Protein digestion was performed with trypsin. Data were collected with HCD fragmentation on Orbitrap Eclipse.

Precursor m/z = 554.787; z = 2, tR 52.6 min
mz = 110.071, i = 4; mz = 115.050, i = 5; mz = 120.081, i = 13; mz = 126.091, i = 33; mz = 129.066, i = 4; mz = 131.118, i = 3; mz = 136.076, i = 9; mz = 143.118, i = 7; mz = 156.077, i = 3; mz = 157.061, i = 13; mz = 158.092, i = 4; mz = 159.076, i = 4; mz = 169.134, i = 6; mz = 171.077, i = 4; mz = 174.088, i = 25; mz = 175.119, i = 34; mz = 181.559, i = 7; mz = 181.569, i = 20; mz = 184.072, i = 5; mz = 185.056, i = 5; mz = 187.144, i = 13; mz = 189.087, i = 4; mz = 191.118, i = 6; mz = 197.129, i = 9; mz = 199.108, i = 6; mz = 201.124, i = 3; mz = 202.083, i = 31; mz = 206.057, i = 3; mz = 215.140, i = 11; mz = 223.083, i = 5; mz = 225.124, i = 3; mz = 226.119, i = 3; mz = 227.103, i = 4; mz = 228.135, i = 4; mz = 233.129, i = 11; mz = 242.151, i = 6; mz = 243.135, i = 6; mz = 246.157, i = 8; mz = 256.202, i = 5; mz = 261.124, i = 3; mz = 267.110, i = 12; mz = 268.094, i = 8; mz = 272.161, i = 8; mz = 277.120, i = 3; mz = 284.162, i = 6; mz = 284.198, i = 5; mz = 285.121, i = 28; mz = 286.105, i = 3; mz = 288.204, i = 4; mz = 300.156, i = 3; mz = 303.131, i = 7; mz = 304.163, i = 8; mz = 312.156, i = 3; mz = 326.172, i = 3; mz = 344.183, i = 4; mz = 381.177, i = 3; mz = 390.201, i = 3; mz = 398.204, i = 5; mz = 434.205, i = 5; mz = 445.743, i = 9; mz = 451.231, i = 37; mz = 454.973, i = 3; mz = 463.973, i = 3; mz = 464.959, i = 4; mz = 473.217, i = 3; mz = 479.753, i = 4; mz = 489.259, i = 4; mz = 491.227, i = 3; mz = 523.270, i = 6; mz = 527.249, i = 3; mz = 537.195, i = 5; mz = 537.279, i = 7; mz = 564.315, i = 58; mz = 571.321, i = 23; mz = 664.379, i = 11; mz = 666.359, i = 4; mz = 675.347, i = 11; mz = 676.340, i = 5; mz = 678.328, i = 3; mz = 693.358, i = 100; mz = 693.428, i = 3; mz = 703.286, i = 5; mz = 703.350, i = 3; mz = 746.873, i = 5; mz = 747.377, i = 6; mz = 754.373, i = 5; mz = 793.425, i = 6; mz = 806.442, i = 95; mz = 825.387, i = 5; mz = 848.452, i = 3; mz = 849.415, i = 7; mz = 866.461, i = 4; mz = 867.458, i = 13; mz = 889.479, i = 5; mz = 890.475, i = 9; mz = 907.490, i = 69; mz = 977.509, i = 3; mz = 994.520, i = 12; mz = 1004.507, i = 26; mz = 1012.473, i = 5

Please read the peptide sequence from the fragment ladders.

Precursor m/z 554.787, charge 2+, neutral mass 1107.559 Da.

The y ions, taken from the C-terminus, build up from water plus a proton (19.018):
y1 175.119: +156.101 = R
y2 304.163: +129.044 = E
y3 451.231: +147.068 = F
y4 564.315: +113.084 = L/I
y5 693.358: +129.043 = E
y6 806.442: +113.084 = L/I
y7 907.490: +101.048 = T
y8 994.520: +87.030 = S
Beyond the last y ion, up to the whole peptide (MH+): 114.05 = N

For the b series, read from the N-terminus and start from a proton (1.007):
b2 202.083: +201.076 = a gap that may be N + S (this step gives no order)
b3 303.131: +101.048 = T

The match is NSTLEIFER (calculated mass 1107.556 Da). These steps cannot tell L from I.

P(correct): 99%
Assignments: 175.119 y1 +R, 304.163 y2 +E, 451.231 y3 +F, 564.315 y4 +I, 693.358 y5 +E, 806.442 y6 +L, 907.490 y7 +T, 994.520 y8 +S, 202.083 b2 +NS, 303.131 b3 +T, 158.092 y1-NH3, 434.205 y3-NH3, 675.347 y5-H2O, 889.479 y7-H2O, 184.072 b2-H2O, 185.056 b2-NH3, 285.121 b3-H2O, 286.105 b3-NH3, 398.204 b4-H2O, 527.249 b5-H2O, 174.088 a2, 171.077 internal ST-H2O, 187.144 internal TL-CO, 189.087 internal ST, 197.129 internal TL-H2O, 215.140 internal TL, 225.124 internal LE-H2O, 243.135 internal LE, 277.120 internal FE, 326.172 internal TLE-H2O, 344.183 internal TLE, 390.201 internal EIF, 120.081 immonium F